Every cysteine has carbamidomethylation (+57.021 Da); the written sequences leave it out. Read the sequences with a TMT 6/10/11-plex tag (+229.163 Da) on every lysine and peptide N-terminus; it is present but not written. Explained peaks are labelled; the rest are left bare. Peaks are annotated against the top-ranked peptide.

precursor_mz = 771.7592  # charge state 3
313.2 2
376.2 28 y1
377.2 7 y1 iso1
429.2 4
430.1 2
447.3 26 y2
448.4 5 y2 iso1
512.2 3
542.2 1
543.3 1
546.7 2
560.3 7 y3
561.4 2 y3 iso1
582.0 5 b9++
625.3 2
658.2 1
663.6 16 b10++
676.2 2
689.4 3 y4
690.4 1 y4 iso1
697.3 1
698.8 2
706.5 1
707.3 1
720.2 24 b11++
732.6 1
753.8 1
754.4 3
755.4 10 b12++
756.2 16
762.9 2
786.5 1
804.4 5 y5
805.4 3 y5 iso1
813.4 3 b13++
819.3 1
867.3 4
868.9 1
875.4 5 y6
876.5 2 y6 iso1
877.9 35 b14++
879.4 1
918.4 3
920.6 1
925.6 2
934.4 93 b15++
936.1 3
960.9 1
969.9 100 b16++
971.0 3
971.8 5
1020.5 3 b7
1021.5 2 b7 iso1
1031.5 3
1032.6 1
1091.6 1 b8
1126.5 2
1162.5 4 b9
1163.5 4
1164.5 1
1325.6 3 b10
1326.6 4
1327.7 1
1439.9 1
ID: QNASYQVAAYLADEIAK (almost certain)
PTMs: only the fixed ones; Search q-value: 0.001; Measured neutral mass: 2312.256 Da; Termini: one end was not made by the enzyme

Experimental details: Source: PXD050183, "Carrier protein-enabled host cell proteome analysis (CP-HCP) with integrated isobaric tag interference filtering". This sample is of Escherichia coli origin. Sample conditions: strain: DH5-alpha; material: cell lysate digest; medium: LB broth. Proteins were subjected to digestion with trypsin. The instrument in this experiment was Orbitrap Fusion; ions were fragmented by CID. Fragment tolerance: 0.5 m/z.